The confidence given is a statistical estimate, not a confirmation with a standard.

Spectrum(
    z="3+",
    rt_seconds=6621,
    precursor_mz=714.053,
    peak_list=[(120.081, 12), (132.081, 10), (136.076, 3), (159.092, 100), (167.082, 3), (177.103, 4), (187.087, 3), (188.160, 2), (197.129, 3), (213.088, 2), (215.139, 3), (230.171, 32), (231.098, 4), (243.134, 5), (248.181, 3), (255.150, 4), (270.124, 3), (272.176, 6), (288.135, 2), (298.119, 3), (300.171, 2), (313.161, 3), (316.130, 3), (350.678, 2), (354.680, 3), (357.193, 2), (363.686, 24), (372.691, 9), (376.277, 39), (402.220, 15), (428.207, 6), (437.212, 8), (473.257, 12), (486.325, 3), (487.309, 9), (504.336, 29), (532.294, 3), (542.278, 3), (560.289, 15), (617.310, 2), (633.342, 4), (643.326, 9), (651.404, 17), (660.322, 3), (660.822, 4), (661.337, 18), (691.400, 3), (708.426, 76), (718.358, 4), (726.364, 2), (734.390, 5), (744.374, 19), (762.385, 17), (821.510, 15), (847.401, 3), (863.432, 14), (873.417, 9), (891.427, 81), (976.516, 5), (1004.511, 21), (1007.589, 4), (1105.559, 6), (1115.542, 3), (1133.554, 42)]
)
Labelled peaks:
376.277: y1+ +K(tmt)
504.336: y2+ +Q
651.404: y3+ +F
708.426: y4+ +G
821.510: y5+ +L
1007.589: y6+ +W
402.220: b2+ +(tmt)-GD
473.257: b3+ +A
560.289: b4+ +S
661.337: b5+ +T
762.385: b6+ +T
891.427: b7+ +E
1004.511: b8+ +I
1133.554: b9+ +E
486.325: y2-H2O+
487.309: y2-NH3+
691.400: y4-NH3+
542.278: b4-H2O+
643.326: b5-H2O+
744.374: b6-H2O+
873.417: b7-H2O+
1115.542: b9-H2O+
532.294: a4+
633.342: a5+
734.390: a6+
863.432: a7+
976.516: a8+
1105.559: a9+
213.088: internal TE-H2O
215.139: internal EI-CO
231.098: internal TE
243.134: internal EI
272.176: internal WL-CO
288.135: internal EW-CO
298.119: internal EW-H2O
300.171: internal WL
316.130: internal EW
357.193: internal WLG
120.081: immonium F
159.092: immonium W
230.171: intact tag
Possible sequences: {"(tmt)-GDASTTEIEWLGFQK(tmt)": 0.99}
Modifications: a TMT 6/10/11-plex tag on the N-terminus and a TMT 6/10/11-plex tag on K15 | Bond coverage: 13 of 14 | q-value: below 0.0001 | Taxon: Mus musculus | Residues the ladder does not order: G1-D2

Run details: Material from Mus musculus was analysed. Sample conditions: material: spinal cord, Triton X-100 insoluble fraction; extract: 0.5% Triton X-100 insoluble fraction. Proteins were subjected to digestion with trypsin. Source instrument: Orbitrap Fusion Lumos.